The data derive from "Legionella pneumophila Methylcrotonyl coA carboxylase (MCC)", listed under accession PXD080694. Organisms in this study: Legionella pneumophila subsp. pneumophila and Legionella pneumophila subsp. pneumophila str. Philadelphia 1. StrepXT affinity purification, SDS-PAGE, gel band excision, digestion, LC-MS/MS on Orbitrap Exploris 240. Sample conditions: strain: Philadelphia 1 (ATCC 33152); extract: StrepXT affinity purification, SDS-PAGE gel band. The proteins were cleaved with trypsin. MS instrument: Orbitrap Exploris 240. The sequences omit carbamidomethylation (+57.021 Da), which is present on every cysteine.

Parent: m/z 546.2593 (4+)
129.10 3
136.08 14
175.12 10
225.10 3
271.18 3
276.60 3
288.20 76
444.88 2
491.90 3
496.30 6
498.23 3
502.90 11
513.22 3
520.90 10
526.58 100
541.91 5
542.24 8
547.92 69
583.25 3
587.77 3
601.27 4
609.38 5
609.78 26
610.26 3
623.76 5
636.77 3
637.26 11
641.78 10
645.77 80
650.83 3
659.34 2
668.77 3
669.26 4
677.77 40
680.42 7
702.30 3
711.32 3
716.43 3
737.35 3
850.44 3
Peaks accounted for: y1 = 175.12, y4 = 496.30, y5 = 609.38, y6 = 680.42, b2 = 225.10, b6 = 583.25, immonium Y = 136.08
Candidate sequences:
#1 HSGVSDHYAEND(-h2o)AHALHLAR - 0.10
#2 HSGVSD(-h2o)HYAENDAHALHLAR - 0.10
#3 HSGVS(-h2o)DHYAENDAHALHLAR - 0.10
The doubt is over which residue is modified.